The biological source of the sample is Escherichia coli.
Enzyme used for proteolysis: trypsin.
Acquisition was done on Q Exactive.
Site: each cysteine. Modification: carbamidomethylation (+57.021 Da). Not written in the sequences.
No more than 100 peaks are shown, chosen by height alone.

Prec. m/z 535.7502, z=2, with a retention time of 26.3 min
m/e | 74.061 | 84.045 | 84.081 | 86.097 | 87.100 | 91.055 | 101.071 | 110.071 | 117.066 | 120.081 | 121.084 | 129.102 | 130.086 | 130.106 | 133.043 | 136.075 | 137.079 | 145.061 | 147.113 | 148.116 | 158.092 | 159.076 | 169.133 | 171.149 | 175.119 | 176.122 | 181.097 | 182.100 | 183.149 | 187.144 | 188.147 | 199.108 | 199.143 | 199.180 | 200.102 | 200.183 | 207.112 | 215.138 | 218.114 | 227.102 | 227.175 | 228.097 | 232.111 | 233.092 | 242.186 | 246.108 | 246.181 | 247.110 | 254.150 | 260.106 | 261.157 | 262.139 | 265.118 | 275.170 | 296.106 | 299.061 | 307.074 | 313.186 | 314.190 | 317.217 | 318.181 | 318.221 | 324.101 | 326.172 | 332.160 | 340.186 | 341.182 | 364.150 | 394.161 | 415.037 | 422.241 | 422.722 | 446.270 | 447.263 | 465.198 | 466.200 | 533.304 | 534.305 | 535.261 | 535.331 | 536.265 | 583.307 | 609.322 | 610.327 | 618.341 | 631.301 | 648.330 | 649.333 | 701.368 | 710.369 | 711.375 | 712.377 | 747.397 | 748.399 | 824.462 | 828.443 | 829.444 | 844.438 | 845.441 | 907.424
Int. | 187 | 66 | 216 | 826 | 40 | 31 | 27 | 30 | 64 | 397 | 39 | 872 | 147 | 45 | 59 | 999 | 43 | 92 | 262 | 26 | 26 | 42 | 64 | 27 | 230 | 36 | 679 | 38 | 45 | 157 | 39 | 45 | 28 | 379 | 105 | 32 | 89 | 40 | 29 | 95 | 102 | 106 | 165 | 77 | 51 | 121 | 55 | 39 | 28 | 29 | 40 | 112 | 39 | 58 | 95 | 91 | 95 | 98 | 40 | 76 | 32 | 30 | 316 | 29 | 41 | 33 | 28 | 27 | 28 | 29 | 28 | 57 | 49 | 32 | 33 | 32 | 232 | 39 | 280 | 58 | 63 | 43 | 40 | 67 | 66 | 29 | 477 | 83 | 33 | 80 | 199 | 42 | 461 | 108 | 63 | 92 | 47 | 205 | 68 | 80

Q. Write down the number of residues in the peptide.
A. Length: 9 residues.

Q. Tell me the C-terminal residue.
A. Arginine [R].

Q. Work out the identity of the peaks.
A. 175.119: y1 +R; 446.270: y4 +ASL; 533.304: y5 +S; 648.330: y6 +N[Deamidated]; 747.397: y7 +V; 907.424: y8 +C; 324.101: b2 +YC; 158.092: y1-NH3; 631.301: y6-NH3; 296.106: a2; 228.097: internal SAS-H2O; 246.108: internal SAS; 86.097: immonium L/I; 133.043: immonium C(cam); 136.075: immonium Y; 87.100: immonium L/I+i; 137.079: immonium Y+i; 176.122: y1+i; 247.110: internal SAS+i; 534.305: y5+i; 649.333: y6+i; 748.399: y7+i

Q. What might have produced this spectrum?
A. YCVN[Deamidated]SASLR (confidence 0.99)

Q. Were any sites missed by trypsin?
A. The peptide contains none.